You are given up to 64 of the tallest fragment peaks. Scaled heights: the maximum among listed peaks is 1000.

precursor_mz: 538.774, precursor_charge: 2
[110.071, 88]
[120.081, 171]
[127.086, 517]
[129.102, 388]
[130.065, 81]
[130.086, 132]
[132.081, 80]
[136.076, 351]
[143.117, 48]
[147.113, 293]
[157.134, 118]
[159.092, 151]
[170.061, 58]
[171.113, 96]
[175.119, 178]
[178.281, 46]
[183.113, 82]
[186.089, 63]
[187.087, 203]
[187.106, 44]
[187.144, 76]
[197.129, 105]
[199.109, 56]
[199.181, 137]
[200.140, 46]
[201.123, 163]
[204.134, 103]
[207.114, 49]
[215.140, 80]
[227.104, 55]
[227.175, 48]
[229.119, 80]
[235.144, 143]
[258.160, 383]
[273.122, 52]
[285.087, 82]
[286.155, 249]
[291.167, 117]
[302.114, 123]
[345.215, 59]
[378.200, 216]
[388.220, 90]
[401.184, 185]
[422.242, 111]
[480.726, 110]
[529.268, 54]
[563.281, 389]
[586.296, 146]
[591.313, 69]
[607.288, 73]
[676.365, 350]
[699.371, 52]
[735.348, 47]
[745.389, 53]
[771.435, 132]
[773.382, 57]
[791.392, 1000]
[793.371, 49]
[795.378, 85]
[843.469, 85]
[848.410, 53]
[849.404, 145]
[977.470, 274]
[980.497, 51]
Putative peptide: VWDIGQSSGK (prob. 99%)
Elemental formula: C47H73N13O16 | Monoisotopic mass: 1075.5298 Da | Intensity explained: 55% | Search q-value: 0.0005 | Stretches of unproven order: G5-Q6
Peak assignments:
[110.071, 88] unknown
[120.081, 171] unknown
[127.086, 517] unknown
[129.102, 388] y1-H2O
[130.065, 81] unknown
[130.086, 132] y1-NH3
[132.081, 80] unknown
[136.076, 351] unknown
[143.117, 48] internal-IG-CO
[147.113, 293] y1
[157.134, 118] unknown
[159.092, 151] Imm-W
[170.061, 58] unknown
[171.113, 96] internal-IG
[175.119, 178] unknown
[178.281, 46] unknown
[183.113, 82] unknown
[186.089, 63] internal-GQ
[187.087, 203] unknown
[187.106, 44] y2-NH3
[187.144, 76] unknown
[197.129, 105] unknown
[199.109, 56] unknown
[199.181, 137] unknown
[200.140, 46] unknown
[201.123, 163] internal-DI-CO
[204.134, 103] y2
[207.114, 49] unknown
[215.140, 80] unknown
[227.104, 55] unknown
[227.175, 48] unknown
[229.119, 80] internal-DI
[235.144, 143] unknown
[258.160, 383] a2
[273.122, 52] internal-GQS
[285.087, 82] unknown
[286.155, 249] b2
[291.167, 117] y3
[302.114, 123] internal-WD
[345.215, 59] unknown
[378.200, 216] y4
[388.220, 90] unknown
[401.184, 185] b3
[422.242, 111] unknown
[480.726, 110] y9-NH3++
[529.268, 54] unknown
[563.281, 389] y6
[586.296, 146] unknown
[591.313, 69] unknown
[607.288, 73] unknown
[676.365, 350] y7
[699.371, 52] unknown
[735.348, 47] unknown
[745.389, 53] unknown
[771.435, 132] unknown
[773.382, 57] y8-H2O
[791.392, 1000] y8
[793.371, 49] unknown
[795.378, 85] unknown
[843.469, 85] unknown
[848.410, 53] unknown
[849.404, 145] unknown
[977.470, 274] y9
[980.497, 51] unknown

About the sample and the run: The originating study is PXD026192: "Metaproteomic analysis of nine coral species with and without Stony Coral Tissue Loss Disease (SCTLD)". Recorded for this sample: organism: Pseudodiploria clivosa; material: coral nubbin (tissue with skeleton). Proteins were cut into peptides with trypsin. For these measurements the instrument was Orbitrap Fusion Lumos.